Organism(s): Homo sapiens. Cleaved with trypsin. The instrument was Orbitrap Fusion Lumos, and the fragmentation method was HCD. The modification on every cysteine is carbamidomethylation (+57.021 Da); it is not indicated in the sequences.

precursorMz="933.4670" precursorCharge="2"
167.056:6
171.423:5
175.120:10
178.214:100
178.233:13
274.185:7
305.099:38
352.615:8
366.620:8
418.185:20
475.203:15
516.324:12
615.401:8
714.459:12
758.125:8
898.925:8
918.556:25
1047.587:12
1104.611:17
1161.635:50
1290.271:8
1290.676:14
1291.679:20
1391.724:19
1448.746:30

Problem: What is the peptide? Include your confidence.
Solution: (+42.01)-MMLGTEGGEGFVVK(+114.04)VR [0.99]

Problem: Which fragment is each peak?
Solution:
ion	m/z
y1	175.120
y2	274.185
b2	305.099
b3	418.185
b4	475.203
y3	516.324
y5	714.459
y7	918.556
y8	1047.587
y9	1104.611
y10	1161.635
y11	1290.676
y11 isotope	1291.679
y12	1391.724
y13	1448.746